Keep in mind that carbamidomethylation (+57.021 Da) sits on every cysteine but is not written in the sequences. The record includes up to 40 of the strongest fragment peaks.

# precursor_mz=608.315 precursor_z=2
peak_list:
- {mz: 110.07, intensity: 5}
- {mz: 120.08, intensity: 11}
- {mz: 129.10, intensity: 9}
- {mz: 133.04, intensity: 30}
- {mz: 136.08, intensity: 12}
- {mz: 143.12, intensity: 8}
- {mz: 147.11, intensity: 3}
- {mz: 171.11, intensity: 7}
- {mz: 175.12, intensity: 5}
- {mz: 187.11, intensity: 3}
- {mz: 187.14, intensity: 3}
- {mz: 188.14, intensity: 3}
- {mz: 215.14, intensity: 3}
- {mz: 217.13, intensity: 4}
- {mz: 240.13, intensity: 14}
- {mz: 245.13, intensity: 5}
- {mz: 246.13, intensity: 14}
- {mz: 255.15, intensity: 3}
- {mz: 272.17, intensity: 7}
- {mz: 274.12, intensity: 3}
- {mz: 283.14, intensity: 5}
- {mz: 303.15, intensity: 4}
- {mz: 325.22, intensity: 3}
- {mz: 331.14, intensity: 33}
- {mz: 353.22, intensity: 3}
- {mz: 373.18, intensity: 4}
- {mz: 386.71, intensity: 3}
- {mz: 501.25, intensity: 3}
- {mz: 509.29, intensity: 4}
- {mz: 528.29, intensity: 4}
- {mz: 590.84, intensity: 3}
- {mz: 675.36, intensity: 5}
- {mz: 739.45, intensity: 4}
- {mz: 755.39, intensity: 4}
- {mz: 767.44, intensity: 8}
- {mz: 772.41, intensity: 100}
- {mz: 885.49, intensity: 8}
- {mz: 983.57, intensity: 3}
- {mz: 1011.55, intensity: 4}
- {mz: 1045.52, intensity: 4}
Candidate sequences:
1) GLCIPFQQPR - 90%
Elemental formula: C54H86N16O14S
Explained intensity: 74%
Bond coverage: 7 of 9
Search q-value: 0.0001
Neutral mass: 1214.615 Da
Order not fixed by the main ion series: G1-L2
Fragment ions:
F immonium 120.08
C(cam) immonium 133.04
a2 143.12
b2 171.11
y1 175.12
internal PF-28 217.13
internal PF 245.13
internal LC-28 246.13
y2-17 255.15
y2 272.17
internal LC 274.12
a3 303.15
b3 331.14
internal PFQ 373.18
y6^2+ 386.71
internal PFQQ 501.25
y4 528.29
y5 675.36
y6-17 755.39
y6 772.41
y7 885.49
y8 1045.52

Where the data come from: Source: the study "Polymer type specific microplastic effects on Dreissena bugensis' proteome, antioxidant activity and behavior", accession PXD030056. Sample origin: Dreissena rostriformis bugensis. Digestive gland lysed in urea/thiourea/CHAPS buffer, sonicated, reduced, alkylated and trypsin-digested in solution; nano-LC on PepMap C18 (50 cm) with 170 min gradient; Q Exactive HF-X data-dependent acquisition, top 15. The protease here was trypsin. The instrument used was Q Exactive HF-X.